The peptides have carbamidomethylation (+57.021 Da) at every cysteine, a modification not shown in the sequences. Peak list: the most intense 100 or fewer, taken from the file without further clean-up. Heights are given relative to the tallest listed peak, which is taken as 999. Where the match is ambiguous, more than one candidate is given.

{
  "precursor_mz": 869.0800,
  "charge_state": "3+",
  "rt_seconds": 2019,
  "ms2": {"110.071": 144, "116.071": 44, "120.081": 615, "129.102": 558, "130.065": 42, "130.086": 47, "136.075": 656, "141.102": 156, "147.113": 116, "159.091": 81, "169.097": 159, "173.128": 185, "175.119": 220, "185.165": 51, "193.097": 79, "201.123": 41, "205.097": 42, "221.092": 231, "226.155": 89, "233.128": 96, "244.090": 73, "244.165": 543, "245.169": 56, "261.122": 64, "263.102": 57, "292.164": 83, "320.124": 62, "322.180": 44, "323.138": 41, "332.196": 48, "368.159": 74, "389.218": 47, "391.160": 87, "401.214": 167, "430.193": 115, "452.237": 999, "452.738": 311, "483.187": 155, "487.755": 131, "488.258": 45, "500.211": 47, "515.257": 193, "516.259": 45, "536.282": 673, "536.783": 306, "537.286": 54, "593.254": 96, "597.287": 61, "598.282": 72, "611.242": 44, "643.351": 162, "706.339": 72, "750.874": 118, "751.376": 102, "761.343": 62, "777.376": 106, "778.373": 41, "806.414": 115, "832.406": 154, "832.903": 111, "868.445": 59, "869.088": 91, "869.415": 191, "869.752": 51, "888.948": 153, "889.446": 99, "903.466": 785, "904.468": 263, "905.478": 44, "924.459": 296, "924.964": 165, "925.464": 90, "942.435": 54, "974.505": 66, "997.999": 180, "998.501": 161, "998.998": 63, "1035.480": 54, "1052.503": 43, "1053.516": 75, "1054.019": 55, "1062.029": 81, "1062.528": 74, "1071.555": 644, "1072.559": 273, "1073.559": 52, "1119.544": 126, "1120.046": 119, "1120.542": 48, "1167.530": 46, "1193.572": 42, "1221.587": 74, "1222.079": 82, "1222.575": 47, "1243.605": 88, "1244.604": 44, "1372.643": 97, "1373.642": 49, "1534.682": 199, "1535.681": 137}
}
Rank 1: YGFDQFALYKEGDPAPYKNPER
Posterior probability: 99%
Share of listed intensity explained: 79%
Source protein: Platelet glycoprotein VI (GP6, Q9HCN6)
Residues: 138-159
Taxon: Homo sapiens
Stretches of unproven order: G12-D13, P20-E21
Matched peaks: 452.237 y7++; 903.466 y7; 536.282 y9++; 136.075 Y immonium; 1071.555 y9; 120.081 F immonium; 452.738 y7++ iso1; 536.783 y9++ iso1; 924.459 y16++; 1072.559 y9 iso1; 904.468 y7 iso1; 221.092 b2; 175.119 y1; 1534.682 b13; 515.257 y4; 997.999 y17++; 401.214 y3; 924.964 y16++ iso1; 643.351 y5; 998.501 y17++ iso1; 169.097 int PA; 141.102 int PA-CO; 483.187 b4; 832.406 y14++; 888.948 y15++; 1535.681 b13 iso1; 487.755 y8++; 1119.544 y19++; 1120.046 y19++ iso1; 750.874 y13++; 806.414 y6; 430.193 int KEGD; 832.903 y14++ iso1; 751.376 y13++ iso1; 889.446 y15++ iso1; 1372.643 y12; 233.128 int PY-CO; 925.464 y16++ iso2; 1243.605 y11; 391.160 int FDQ; 292.164 int YK; 1222.079 y21++ iso1; 1062.029 y18++; 193.097 a2; 1053.516 y18-NH3++; 368.159 b3; 1221.587 y21++; 1062.528 y18++ iso1; 244.090 int DQ; 974.505 y8; 261.122 int PY; 998.998 y17++ iso2; 320.124 int GFD; 263.102 int FD; 1054.019 y18-NH3++ iso1; 537.286 y9++ iso2; 942.435 b8; 1073.559 y9 iso2; 1373.642 y12 iso1; 1120.542 y19++ iso2; 332.196 int FAL; 389.218 int PYK; 1222.575 y21++ iso2; 516.259 y4 iso1; 488.258 y8++ iso1; 611.242 b5; 322.180 y5++; 1244.604 y11 iso1; 905.478 y7 iso2; 205.097 int GF

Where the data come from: Species sampled: Homo sapiens. The sample: material: urine; clinical group: healthy; extract: protein fraction (ultrafiltration retentate, digested); fraction: fraction 7-9; method: LC-MS/MS, Q Exactive. The fragments were produced by HCD.